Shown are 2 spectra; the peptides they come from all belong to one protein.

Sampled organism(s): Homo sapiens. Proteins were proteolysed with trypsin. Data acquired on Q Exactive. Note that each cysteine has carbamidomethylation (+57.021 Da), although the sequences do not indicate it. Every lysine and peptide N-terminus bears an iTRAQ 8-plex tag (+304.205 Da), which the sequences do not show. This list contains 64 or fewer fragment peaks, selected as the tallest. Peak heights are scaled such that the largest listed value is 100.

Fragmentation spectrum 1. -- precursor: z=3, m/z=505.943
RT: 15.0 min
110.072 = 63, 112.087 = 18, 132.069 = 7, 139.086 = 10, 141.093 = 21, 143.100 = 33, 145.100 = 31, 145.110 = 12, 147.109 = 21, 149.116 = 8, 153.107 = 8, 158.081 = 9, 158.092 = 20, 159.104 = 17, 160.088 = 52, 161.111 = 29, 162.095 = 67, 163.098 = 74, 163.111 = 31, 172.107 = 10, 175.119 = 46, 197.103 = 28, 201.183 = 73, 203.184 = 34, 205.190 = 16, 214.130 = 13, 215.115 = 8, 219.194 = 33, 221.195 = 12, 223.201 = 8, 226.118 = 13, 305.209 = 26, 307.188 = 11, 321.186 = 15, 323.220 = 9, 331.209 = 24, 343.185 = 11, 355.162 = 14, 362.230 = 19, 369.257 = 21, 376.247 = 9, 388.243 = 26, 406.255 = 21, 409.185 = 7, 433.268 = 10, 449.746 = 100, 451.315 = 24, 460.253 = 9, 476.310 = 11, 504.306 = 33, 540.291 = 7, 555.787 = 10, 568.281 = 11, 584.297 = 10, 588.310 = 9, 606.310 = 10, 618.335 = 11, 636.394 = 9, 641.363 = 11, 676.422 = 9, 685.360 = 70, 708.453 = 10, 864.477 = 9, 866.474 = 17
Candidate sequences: {"TPDGRPQEVGR": "99%"}
Fragment assignments: 112.087 immonium R-NH3 | 158.092 y1-NH3 | 175.119 y1 | 214.130 y2-H2O | 215.115 y2-NH3 | 331.209 y3 | 343.185 y6(2+) | 355.162 internal PQE | 449.746 y8(2+) | 460.253 y4 | 555.787 y10(2+) | 588.310 y5 | 618.335 b3 | 685.360 y6

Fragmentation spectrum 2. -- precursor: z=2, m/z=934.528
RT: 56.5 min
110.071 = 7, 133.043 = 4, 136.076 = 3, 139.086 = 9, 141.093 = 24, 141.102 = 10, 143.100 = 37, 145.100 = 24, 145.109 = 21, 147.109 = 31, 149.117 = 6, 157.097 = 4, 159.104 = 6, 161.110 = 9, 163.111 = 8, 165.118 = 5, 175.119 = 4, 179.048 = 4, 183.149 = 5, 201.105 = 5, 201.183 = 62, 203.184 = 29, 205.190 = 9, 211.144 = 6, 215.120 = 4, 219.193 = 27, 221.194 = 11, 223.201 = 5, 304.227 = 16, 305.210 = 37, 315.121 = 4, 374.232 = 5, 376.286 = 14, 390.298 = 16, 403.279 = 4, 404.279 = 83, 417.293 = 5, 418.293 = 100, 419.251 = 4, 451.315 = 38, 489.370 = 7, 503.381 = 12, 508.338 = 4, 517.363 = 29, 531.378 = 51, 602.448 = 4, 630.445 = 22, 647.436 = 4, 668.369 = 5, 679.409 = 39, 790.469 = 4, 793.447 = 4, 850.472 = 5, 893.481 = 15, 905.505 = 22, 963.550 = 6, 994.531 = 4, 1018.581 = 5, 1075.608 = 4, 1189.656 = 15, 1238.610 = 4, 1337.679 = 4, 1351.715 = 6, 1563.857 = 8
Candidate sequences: {"LLVCDLGNPMK": "99%"}
Fragment assignments: 133.043 immonium C(cam) | 305.210 whole tag | 390.298 a1 | 418.293 b1 | 451.315 y1 | 503.381 a2 | 531.378 b2 | 602.448 a3 | 630.445 b3 | 679.409 y3 | 790.469 b4 | 793.447 y4 | 850.472 y5 | 905.505 b5 | 963.550 y6 | 1018.581 b6 | 1075.608 b7 | 1189.656 b8 | 1238.610 y8 | 1337.679 y9

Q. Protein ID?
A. Integrin alpha-5 (ITGA5, P08648).

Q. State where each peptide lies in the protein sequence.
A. TPDGRPQEVGR (354-364), LLVCDLGNPMK (728-738).

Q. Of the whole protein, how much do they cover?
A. Out of 1049 residues, 22; that is 2%.